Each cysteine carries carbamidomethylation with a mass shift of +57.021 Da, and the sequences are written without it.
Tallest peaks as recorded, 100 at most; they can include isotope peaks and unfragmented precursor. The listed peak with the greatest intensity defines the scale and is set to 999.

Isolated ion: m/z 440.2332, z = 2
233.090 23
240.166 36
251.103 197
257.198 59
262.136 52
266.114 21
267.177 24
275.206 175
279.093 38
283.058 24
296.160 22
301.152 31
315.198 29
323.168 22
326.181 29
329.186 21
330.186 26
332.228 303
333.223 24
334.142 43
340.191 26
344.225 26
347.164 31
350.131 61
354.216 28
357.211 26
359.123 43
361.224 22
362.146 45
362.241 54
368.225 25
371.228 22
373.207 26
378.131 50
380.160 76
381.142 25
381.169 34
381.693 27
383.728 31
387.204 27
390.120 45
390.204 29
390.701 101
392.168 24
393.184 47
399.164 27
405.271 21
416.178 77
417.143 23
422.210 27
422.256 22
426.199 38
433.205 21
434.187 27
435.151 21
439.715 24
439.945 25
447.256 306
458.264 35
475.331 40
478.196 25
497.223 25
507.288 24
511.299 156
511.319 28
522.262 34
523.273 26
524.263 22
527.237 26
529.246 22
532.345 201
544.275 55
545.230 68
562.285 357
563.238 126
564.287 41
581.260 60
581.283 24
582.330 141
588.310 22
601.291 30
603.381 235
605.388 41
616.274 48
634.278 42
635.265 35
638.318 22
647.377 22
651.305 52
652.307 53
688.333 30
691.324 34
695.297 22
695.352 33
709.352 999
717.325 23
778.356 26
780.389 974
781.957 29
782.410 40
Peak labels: 275.206 y_2, 332.228 y_3, 447.256 y_4, 562.285 y_5, 709.352 y_6, 780.389 y_7, 390.701 y_7 2+, 433.205 b_4, 257.198 y_2-H2O, 315.198 y_3-NH3, 544.275 y_5-H2O, 381.693 y_7-H2O 2+, 301.152 int DGK, 334.142 int AFD, 378.131 int FDD, 416.178 int DDGK, 435.151 int FDDG
Candidate: VAFDDGKK
Certainty: 99%
Runners-up: -
Molecular formula: C39H62N10O13
Calculated mass: 878.4498 Da
Explained intensity: 51%
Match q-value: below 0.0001
From protein: DUF2987 domain-containing protein (CCNA_02338, A0A0H3C8T8)
Residues: 218-225
Taxon: Caulobacter vibrioides

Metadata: The origin of the sample is Caulobacter vibrioides NA1000. The sample: strain: NA1000; material: whole cells. Enzyme used for proteolysis: trypsin. The data come from timsTOF Pro.